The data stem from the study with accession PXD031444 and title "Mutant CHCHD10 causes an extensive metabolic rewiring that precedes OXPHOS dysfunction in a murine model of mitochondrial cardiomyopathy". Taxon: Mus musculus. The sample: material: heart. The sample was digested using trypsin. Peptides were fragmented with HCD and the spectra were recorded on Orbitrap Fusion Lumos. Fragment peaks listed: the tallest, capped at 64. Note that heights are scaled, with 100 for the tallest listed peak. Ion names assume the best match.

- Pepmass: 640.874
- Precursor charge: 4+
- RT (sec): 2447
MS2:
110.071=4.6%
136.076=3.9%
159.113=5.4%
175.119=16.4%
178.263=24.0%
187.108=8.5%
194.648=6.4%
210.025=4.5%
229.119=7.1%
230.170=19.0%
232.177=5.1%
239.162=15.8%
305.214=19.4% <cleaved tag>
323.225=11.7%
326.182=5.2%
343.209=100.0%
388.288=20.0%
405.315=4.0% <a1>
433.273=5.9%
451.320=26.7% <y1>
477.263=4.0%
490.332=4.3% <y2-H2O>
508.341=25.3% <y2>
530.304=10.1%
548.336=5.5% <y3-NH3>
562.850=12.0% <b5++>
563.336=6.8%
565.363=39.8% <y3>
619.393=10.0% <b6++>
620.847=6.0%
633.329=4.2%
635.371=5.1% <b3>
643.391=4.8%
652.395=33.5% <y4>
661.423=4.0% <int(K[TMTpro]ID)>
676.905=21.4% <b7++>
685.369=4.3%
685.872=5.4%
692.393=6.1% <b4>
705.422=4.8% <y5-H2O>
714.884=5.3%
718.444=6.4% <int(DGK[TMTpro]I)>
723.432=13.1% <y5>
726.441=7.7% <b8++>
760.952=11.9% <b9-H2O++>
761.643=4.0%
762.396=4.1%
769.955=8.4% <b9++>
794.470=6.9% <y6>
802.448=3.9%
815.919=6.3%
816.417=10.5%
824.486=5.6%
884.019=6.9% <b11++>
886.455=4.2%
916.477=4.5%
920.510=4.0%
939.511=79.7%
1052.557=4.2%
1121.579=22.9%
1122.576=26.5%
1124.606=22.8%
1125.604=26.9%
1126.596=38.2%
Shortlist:
1. [TMTpro]-KSDGK[TMTpro]IDVSVEAASGGK[TMTpro] (low)
2. K[TMTpro]SDGK[TMTpro]IDVSVEAASGGK[TMTpro] (low)
Source protein: Dihydrolipoyl dehydrogenase, mitochondrial (Dld, O08749) | Protein positions: 284-300 | Observed mass: 2559.467 Da